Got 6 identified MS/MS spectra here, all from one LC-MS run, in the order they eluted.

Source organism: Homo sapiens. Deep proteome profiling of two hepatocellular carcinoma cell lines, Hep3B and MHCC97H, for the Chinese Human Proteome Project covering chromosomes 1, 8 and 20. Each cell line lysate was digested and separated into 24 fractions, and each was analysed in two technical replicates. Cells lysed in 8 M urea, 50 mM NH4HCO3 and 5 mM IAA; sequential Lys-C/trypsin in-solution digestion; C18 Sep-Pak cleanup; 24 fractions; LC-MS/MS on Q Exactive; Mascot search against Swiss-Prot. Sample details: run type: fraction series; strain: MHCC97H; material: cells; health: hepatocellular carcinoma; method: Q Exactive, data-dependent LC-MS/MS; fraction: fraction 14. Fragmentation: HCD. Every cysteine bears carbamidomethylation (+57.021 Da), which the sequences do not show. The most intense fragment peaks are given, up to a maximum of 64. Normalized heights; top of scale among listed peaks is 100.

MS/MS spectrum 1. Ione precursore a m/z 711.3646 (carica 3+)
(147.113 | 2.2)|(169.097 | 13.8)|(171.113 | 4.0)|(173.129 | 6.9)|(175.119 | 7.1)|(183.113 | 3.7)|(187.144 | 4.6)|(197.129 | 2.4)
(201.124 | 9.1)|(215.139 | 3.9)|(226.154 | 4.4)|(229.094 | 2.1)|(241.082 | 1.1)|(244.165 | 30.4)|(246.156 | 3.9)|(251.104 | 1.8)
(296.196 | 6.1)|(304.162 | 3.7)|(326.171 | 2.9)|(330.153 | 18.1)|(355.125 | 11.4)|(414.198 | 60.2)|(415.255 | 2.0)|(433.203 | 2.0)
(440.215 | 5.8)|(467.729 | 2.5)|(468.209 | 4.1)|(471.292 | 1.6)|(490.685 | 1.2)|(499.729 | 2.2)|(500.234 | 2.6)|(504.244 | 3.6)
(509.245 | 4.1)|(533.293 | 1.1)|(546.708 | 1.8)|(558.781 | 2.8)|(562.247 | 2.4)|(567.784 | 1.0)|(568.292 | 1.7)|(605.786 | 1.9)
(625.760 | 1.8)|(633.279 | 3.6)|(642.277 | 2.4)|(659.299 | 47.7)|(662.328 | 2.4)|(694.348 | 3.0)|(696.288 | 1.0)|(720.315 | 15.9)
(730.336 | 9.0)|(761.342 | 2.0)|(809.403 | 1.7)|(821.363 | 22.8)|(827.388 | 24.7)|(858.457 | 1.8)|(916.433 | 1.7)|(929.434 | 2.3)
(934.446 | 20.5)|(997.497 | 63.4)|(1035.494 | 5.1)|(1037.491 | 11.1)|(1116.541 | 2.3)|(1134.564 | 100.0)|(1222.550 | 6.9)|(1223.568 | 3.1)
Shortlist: {"(carb)-QNGISDLVKVTLTSEEEAR": 0.99}
Assignments: y1 = 175.12; y2 = 246.16; internal VTLT = 415.26; y8^2 = 467.73; y4 = 504.24; y9-H2O^2 = 509.25; y10-H2O^2 = 558.78; y10^2 = 567.78; y5 = 633.28; y6 = 720.32; y7 = 821.36; y8-H2O = 916.43; y8 = 934.45; y9 = 1035.49; y10 = 1134.56

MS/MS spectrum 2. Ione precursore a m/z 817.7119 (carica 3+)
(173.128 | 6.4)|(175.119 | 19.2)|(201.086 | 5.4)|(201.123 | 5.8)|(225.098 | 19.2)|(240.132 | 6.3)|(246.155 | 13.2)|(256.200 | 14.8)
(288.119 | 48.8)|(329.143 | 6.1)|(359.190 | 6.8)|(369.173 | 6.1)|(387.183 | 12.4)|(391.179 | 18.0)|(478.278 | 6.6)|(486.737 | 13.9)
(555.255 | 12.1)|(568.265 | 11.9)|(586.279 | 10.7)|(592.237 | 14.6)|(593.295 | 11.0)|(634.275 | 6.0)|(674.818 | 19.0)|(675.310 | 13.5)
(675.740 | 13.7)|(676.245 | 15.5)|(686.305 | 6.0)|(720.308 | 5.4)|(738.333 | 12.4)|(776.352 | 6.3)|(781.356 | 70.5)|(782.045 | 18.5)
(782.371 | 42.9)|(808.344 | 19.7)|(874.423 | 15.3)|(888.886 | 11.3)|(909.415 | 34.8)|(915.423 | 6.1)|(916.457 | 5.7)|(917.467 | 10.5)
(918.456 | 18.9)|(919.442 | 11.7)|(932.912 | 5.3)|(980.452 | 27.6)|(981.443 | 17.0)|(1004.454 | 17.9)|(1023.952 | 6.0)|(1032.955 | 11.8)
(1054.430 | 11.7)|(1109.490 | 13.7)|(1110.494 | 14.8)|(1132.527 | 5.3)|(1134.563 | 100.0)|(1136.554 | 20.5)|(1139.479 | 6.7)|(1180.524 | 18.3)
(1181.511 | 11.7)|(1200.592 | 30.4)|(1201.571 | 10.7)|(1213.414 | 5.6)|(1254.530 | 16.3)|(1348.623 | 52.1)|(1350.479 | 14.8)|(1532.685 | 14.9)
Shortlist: {"SAEVQAAQSTEPAAEAGAPEGEGHR picked at isotope +1": 0.90}
Assignments: y1 = 175.12; internal PAA = 240.13; b3 = 288.12; internal AEAG = 329.14; a4 = 359.19; b4-H2O = 369.17; b4 = 387.18; y7^2 = 391.18; y5 = 555.26; b6-H2O = 568.27; b6 = 586.28; y14^2 = 674.82; y7 = 781.36; y18-NH3^2 = 888.89; y9 = 909.42; y19^2 = 932.91; y10 = 980.45; y21-NH3^2 = 1023.95; y11 = 1109.49; y11 iso1 = 1110.49; y12 = 1180.52; y14 = 1348.62

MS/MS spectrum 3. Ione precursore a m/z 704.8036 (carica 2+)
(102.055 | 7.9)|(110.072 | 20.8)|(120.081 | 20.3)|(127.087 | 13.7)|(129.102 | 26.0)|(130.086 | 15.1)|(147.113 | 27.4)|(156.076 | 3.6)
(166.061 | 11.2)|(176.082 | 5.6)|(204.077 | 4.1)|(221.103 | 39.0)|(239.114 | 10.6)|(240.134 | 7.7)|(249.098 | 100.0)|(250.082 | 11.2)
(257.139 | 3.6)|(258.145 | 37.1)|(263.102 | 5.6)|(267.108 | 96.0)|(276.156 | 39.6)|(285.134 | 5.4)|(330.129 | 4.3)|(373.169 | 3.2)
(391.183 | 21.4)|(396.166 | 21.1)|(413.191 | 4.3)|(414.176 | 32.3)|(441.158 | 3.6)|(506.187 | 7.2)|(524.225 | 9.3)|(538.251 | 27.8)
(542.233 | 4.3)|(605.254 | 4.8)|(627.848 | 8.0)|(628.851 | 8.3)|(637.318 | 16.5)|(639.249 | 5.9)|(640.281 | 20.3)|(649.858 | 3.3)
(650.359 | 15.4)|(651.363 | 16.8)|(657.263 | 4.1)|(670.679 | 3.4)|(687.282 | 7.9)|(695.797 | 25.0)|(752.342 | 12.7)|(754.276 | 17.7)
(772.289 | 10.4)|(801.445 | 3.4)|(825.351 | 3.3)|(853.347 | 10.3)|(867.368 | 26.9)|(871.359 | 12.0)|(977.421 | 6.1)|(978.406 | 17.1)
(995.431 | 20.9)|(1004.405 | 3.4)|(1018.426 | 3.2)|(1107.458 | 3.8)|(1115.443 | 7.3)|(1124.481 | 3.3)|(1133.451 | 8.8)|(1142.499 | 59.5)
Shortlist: {"EHFQDDVFN(deam)EK": 0.99}
Assignments: a1 = 102.06; Imm-H = 110.07; Imm-F = 120.08; y1-H2O = 129.10; y1-NH3 = 130.09; y1 = 147.11; a2 = 239.11; b2-H2O = 249.10; internal HF-CO = 257.14; y2-H2O = 258.15; internal FN(deam) = 263.10; b2 = 267.11; y2 = 276.16; internal HF = 285.13; internal DDV = 330.13; y3-H2O = 373.17; y3 = 391.18; b3-H2O = 396.17; internal HFQ = 413.19; b3 = 414.18; internal FQDD = 506.19; b4-H2O = 524.23; y4 = 538.25; b4 = 542.23; y5 = 637.32; b5-H2O = 639.25; y10^2 = 640.28; b5 = 657.26; precursor-H2O^2 = 695.80; y6 = 752.34; b6-H2O = 754.28; b6 = 772.29; b7-H2O = 853.35; y7 = 867.37; b7 = 871.36; y8-H2O = 977.42; y8-NH3 = 978.41; y8 = 995.43; b8 = 1018.43; b9-H2O = 1115.44; y9-H2O = 1124.48; b9 = 1133.45; y9 = 1142.50

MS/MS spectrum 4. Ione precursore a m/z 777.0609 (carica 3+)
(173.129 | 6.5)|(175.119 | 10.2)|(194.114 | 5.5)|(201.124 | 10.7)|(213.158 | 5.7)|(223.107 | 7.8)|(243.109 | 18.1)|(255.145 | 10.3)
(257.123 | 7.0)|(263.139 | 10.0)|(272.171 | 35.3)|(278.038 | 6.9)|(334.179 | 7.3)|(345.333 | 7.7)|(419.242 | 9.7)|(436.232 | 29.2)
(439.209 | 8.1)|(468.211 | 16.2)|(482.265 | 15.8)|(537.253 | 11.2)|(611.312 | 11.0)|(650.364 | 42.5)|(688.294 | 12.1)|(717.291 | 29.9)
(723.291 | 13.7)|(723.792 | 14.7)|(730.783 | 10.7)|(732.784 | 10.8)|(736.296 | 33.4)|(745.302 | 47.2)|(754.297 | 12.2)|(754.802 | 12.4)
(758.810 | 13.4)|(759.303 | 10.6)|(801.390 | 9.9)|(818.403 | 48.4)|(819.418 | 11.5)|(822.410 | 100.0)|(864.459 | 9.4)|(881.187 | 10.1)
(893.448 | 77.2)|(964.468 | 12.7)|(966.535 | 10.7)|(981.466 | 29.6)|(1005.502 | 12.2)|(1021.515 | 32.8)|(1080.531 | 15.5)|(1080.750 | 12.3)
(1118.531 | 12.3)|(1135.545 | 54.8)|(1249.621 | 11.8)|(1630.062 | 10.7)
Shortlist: {"QQLDYGIYVINQAGDTIFNR picked at isotope +1": 0.90}
Assignments: y1 = 175.12; internal VI = 213.16; internal NQ = 243.11; b2 = 257.12; internal YV = 263.14; y3 = 436.23; b4-NH3 = 468.21; y5 = 650.36; b6-NH3 = 688.29; b7-NH3 = 801.39; b7 = 818.40; y7 = 822.41; y8 = 893.45; b8 = 981.47; y9 = 1021.52; b9 = 1080.53; y10-NH3 = 1118.53; y10 = 1135.55

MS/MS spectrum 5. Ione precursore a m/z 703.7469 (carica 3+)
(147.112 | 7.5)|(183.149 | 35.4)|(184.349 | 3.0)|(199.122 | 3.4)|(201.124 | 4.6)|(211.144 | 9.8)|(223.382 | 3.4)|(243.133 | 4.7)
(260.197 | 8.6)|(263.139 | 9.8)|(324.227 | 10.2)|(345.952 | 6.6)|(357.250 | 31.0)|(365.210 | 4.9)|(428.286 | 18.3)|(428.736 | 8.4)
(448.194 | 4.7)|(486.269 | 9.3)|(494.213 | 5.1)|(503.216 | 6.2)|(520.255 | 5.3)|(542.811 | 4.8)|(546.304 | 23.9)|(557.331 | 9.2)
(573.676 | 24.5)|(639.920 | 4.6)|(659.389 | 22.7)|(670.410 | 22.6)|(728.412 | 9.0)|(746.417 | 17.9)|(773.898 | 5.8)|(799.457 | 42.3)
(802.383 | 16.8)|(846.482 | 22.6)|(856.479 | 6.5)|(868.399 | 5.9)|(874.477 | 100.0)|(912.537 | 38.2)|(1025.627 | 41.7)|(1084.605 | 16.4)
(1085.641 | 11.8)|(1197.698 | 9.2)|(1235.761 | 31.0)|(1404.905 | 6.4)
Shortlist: {"REIFLSQPILLELEAPLK": 0.99}
Assignments: y1 = 147.11; internal PI-CO = 183.15; internal LS = 201.12; internal PI = 211.14; internal EI = 243.13; y2 = 260.20; internal PIL = 324.23; y3 = 357.25; y4 = 428.29; b7-H2O^2 = 428.74; b8^2 = 486.27; b9^2 = 542.81; b4 = 546.30; y5 = 557.33; b5 = 659.39; y6 = 670.41; b6-H2O = 728.41; b6 = 746.42; y7 = 799.46; a7 = 846.48; b7 = 874.48; y8 = 912.54; y9 = 1025.63; b9 = 1084.61; b10 = 1197.70; y11 = 1235.76

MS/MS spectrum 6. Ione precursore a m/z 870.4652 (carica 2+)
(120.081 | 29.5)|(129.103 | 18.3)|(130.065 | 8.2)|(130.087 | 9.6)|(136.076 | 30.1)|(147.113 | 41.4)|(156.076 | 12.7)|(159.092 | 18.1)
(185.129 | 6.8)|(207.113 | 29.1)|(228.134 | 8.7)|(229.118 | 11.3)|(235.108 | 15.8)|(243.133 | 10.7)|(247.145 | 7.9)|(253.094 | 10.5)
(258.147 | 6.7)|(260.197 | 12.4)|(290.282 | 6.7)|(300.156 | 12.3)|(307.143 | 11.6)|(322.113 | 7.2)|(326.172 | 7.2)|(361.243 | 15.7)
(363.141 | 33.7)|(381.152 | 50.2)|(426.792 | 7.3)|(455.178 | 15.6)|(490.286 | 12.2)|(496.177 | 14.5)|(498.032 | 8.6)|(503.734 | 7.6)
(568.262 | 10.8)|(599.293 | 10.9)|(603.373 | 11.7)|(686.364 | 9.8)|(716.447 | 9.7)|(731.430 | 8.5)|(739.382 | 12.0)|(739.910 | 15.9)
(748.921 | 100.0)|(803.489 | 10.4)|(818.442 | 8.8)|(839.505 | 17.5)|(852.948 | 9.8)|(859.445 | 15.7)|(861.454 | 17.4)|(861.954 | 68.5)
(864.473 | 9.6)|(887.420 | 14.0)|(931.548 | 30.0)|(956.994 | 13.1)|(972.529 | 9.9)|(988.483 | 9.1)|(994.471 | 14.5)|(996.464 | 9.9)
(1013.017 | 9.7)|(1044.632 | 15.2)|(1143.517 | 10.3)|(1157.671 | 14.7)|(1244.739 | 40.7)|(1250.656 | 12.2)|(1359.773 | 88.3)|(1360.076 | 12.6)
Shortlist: {"NEHN(deam)SILQSLLETLK": 0.99}
Assignments: y1-H2O = 129.10; y1-NH3 = 130.09; y1 = 147.11; internal LE = 243.13; internal HN(deam) = 253.09; y2 = 260.20; y3 = 361.24; b3-H2O = 363.14; b3 = 381.15; y4 = 490.29; b4 = 496.18; b9-H2O^2 = 503.73; y5 = 603.37; y6 = 716.45; y13-H2O^2 = 739.91; y13^2 = 748.92; y7 = 803.49; precursor-H2O^2 = 861.45; precursor-NH3^2 = 861.95; y8 = 931.55; y9 = 1044.63; y11 = 1244.74; y12 = 1359.77